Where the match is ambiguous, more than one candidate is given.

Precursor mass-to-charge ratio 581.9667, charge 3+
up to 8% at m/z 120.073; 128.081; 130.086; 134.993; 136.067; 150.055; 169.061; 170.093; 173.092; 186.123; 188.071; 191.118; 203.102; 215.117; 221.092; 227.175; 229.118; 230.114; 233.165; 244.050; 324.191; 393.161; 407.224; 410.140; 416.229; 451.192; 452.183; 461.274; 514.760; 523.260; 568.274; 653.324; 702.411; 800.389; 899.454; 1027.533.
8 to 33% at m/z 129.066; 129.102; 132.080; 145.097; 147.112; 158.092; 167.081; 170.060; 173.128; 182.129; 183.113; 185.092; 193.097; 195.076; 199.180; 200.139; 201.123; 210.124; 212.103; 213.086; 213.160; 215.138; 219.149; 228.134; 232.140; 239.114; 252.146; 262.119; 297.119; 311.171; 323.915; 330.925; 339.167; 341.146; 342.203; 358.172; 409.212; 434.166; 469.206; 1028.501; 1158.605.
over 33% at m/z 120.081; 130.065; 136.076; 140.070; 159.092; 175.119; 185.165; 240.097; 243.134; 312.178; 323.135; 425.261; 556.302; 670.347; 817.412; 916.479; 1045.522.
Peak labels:
175.119	y1 +R
312.178	y2 +H
425.261	y3 +I
556.302	y4 +M
670.347	y5 +N
817.412	y6 +F
409.212	y6^2
916.479	y7 +V
1045.522	y8 +E
523.260	y8^2
1158.605	y9 +I
158.092	y1-NH3
653.324	y5-NH3
800.389	y6-NH3
899.454	y7-NH3
1028.501	y8-NH3
213.086	b2-H2O
341.146	b3-H2O
469.206	b4-H2O
568.274	b5-H2O
203.102	a2
324.191	int VIE-H2O
342.203	int VIE
358.172	int TQQ
393.161	int FNM
120.081	immonium F
Sequence: ETQQVIEVFNMIHR
Conf.: firm
Close rivals: none in contention
Mods: none
Calculated mass: 1742.8774 Da
Explained intensity: 41%
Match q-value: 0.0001
Protein: Phosphoenolpyruvate carboxylase (ppc, A0A0B6AKH4)
Residues: 467-480
Measured neutral mass: 1742.878 Da

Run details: Species: Priestia megaterium NBRC 15308 = ATCC 14581. The sample: strain: NBRC 15308 (ATCC 14581). Digestion: trypsin. Acquisition was done on Q Exactive.